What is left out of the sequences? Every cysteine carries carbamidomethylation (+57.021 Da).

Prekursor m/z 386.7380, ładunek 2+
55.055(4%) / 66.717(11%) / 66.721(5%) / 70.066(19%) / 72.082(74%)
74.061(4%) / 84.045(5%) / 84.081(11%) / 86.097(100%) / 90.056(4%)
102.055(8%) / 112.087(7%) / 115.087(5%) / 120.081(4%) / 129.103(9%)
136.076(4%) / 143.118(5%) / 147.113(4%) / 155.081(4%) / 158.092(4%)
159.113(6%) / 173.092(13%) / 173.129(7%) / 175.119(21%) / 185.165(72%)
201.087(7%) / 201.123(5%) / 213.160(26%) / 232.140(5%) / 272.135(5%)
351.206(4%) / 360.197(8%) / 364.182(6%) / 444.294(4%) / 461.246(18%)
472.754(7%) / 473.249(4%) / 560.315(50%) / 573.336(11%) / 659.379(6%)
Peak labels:
175.119  y1
360.197  y3
461.246  y4
560.315  y5
659.379  y6
213.160  b2
158.092  y1-NH3
272.135  y2-NH3
185.165  a2
155.081  internal-TA-H2O
173.092  internal-TA
173.129  internal-VT-CO
201.123  internal-VT
72.082  imm V
74.061  imm T
86.097  imm L/I
112.087  imm R-NH3
Best match: LVVTANR (high, 99%)
Mods: none; Theoretical neutral mass: 771.4603 Da; Backbone bonds with an ion: 5 of 6; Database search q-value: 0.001; Species: Myxococcus xanthus; Precursor neutral mass: 771.461 Da

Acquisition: Species sampled: Myxococcus xanthus DK 1622. Proteolytic enzyme: trypsin. MS used: Q Exactive.